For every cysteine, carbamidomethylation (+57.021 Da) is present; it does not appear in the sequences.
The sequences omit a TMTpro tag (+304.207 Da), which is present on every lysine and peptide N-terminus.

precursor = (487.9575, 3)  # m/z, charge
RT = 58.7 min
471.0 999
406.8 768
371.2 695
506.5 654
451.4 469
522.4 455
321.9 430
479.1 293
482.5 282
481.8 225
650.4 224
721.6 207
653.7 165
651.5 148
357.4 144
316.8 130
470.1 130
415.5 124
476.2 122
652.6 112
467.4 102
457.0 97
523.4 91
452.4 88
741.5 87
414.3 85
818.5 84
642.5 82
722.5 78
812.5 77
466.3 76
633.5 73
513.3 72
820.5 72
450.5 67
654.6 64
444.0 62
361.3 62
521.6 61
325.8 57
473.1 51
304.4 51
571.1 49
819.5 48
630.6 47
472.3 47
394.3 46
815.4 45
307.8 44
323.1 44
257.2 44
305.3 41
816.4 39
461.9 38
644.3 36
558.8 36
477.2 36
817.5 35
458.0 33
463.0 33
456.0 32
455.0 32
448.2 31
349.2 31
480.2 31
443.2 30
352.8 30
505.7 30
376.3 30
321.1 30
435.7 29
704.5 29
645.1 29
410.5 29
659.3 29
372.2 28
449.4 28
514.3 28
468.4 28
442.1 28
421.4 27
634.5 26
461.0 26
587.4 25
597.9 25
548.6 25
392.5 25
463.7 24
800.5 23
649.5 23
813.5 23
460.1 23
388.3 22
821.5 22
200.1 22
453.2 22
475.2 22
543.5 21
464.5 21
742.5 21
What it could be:
1. AHEVAQAK: 0.99
PTMs: only the fixed ones | Formula: C52[13C]14H110N14[15N]4O18 | Monoisotopic mass: 1460.8597 Da | Share of listed intensity explained: 55% | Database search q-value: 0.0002 | Organism: Homo sapiens | Precursor neutral mass: 1460.851 Da
Fragment matches: y1 at 451.4 | y2 at 522.4 | y3 at 650.4 | y4 at 721.6 | b1 at 376.3 | b2 at 513.3 | b3 at 642.5 | b3++ at 321.9 | b4 at 741.5 | b4++ at 371.2 | b5 at 812.5 | b5++ at 406.8 | b6++ at 471.0 | b7++ at 506.5 | y1 iso1 at 452.4 | b2 iso1 at 514.3 | y2 iso1 at 523.4 | y4 iso1 at 722.5 | b4 iso1 at 742.5 | b5 iso1 at 813.5

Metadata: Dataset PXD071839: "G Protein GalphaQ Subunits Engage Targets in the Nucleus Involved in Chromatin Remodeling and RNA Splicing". Taxon: Homo sapiens. The sample: strain: HEK293A; material: cells; extract: streptavidin pulldown of biotinylated proteins; multiplexed conditions: Galphaq(Q209L)-TurboID, Galphaq(wild type)-TurboID, TurboID-CaaX control. Protein digestion was performed with trypsin. Fragmentation by CID; spectra measured on Orbitrap Fusion. Fragment masses are of low resolution, good to about 0.5 m/z.